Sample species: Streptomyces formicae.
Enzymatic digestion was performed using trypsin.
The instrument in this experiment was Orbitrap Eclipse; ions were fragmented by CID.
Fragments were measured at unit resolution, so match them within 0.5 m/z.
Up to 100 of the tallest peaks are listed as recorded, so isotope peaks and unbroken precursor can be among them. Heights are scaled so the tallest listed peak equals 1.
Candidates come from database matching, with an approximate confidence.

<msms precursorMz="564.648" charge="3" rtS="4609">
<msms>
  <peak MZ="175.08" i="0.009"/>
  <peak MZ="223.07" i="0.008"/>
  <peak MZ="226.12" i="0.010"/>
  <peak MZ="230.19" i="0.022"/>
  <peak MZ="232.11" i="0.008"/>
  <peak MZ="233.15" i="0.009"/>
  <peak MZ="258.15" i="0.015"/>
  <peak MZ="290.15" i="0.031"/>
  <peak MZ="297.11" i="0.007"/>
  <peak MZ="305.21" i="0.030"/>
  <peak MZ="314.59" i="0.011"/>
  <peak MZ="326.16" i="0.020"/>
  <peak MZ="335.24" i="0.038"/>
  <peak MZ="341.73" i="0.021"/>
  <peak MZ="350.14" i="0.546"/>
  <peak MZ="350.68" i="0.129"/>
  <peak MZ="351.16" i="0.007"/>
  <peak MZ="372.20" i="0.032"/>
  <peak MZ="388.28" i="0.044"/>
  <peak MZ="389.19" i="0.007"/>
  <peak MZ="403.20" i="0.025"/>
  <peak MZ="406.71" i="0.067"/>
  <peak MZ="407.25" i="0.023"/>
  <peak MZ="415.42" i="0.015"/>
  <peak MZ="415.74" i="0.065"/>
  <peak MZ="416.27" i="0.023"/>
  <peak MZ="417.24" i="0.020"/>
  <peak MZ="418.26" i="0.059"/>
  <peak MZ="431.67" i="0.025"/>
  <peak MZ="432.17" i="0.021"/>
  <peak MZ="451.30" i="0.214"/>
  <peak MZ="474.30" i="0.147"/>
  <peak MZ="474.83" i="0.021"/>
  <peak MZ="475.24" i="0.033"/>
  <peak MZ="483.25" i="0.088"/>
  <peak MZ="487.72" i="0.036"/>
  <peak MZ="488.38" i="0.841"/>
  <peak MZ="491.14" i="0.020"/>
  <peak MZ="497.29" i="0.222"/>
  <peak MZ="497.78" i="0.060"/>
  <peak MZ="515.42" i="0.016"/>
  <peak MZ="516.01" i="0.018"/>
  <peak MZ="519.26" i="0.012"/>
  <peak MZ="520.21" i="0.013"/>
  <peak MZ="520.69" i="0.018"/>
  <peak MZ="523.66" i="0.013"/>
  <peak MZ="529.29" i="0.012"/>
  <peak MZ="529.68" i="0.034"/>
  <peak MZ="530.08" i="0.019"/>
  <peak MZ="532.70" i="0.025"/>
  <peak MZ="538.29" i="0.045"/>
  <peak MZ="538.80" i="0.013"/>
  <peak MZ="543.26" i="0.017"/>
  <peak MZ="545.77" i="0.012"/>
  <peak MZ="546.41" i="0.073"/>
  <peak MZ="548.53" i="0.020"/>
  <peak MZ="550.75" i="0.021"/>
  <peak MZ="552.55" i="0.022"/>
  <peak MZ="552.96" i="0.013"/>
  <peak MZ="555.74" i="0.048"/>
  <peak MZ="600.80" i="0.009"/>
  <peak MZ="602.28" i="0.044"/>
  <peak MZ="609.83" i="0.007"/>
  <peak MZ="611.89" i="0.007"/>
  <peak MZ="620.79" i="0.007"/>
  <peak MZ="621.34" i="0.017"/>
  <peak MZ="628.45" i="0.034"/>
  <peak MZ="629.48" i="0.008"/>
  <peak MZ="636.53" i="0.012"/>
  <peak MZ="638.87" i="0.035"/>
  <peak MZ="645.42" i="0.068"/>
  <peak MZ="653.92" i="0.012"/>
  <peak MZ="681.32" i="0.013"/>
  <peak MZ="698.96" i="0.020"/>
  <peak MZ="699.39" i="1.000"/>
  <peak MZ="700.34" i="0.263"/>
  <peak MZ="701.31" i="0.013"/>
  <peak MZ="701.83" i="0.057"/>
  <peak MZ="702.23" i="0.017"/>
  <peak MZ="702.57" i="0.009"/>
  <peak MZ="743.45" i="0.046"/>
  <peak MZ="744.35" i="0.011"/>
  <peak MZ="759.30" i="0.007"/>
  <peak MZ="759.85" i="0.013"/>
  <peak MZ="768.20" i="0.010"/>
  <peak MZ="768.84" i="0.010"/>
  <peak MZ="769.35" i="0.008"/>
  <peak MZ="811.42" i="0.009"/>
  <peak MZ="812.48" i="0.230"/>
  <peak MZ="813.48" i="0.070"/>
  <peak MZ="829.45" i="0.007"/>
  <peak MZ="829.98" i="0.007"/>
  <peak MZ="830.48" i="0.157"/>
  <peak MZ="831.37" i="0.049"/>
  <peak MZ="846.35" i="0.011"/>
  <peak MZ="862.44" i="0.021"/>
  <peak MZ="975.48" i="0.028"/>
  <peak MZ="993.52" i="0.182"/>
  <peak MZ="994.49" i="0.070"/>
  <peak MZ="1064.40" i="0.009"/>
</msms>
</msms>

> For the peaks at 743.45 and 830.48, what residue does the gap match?
The gap comes to 87.03. The residue that fits is serine (S), residue mass 87.03.

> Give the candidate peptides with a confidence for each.
(tmtpro)-LPLDSYPQALDR
Confidence: 99%
Could also be: -

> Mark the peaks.
290.15 y2; 403.20 y3; 474.30 y4; 602.28 y5; 699.39 y6; 350.14 y6++; 862.44 y7; 431.67 y7++; 532.70 y9++; 418.26 b1; 628.45 b3; 743.45 b4; 830.48 b5; 993.52 b6; 645.42 b9++; 812.48 b5-H2O; 488.38 b6-H2O++; 497.29 b6++ or b2-H2O; 629.48 b3 13C; 700.34 y6 13C; 744.35 b4 13C; 813.48 b5-H2O 13C; 831.37 b5 13C; 994.49 b6 13C

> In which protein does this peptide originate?
2-deoxy-scyllo-inosamine dehydrogenase (KY5_1812, A0A291Q4W5), residues 305 to 316.

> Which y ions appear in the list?
y2, y3, y4, y5, y6, y7 and y9.